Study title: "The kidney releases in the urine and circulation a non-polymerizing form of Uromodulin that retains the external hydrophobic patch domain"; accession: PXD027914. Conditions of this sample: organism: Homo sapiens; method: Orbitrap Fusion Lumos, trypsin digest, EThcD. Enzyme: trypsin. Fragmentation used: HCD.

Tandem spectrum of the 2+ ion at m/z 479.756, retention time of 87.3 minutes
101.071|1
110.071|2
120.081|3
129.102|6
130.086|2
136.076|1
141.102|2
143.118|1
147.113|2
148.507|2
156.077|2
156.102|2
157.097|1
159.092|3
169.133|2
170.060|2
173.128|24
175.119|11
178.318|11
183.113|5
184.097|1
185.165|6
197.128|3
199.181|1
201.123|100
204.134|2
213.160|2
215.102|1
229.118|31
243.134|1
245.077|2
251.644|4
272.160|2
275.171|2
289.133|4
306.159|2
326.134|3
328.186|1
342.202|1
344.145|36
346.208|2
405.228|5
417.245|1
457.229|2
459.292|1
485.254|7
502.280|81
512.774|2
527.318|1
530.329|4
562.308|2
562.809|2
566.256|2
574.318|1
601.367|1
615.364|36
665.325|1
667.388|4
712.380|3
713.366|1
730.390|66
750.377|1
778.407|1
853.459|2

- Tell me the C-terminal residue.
  Arginine [R].

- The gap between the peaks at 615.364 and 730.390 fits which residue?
  That is a gap of 115.026, so it matches aspartate (D) (residue mass 115.027).

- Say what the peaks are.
  175.119 y1 +R; 306.159 y2 +M; 405.228 y3 +V; 502.280 y4 +P; 251.644 y4++; 615.364 y5 +L; 730.390 y6 +D; 229.118 b2 +DL; 344.145 b3 +D; 457.229 b4 +L; 289.133 y2-NH3; 485.254 y4-NH3; 243.134 y4-NH3++; 712.380 y6-H2O; 713.366 y6-NH3; 326.134 b3-H2O; 201.123 a2; 169.133 PV-CO internal; 197.128 PV internal; 342.202 LDL internal

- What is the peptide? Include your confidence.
  1. DLDLPVMR | 0.99

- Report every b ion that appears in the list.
  b2, b3 and b4.

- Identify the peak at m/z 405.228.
  The signal at m/z 405.228 corresponds to y3, namely the last 3 residues (VMR), charge 1+.